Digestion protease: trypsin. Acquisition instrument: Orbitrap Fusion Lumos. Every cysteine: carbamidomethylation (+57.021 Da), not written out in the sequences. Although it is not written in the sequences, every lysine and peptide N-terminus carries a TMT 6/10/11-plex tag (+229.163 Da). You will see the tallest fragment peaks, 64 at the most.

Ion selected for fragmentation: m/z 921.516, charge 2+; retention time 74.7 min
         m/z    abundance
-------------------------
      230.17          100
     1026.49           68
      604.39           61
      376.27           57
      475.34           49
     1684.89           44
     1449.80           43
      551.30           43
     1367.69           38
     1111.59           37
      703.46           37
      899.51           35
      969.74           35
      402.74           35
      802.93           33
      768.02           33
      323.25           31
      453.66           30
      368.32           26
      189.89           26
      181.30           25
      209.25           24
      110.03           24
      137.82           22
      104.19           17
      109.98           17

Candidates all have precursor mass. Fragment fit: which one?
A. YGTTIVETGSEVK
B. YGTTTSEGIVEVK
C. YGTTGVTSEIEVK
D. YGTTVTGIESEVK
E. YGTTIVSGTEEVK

Option: B; peptide: YGTTTSEGIVEVK.

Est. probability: 99%
Fragment ions:
| m/z | ion |
|---|---|
| 230.17 | intact tag |
| 376.27 | y1 |
| 475.34 | y2 |
| 551.30 | b3 |
| 604.39 | y3 |
| 703.46 | y4 |
| 1026.49 | b8 |
| 1367.69 | b11 |
| 1449.80 | y12 |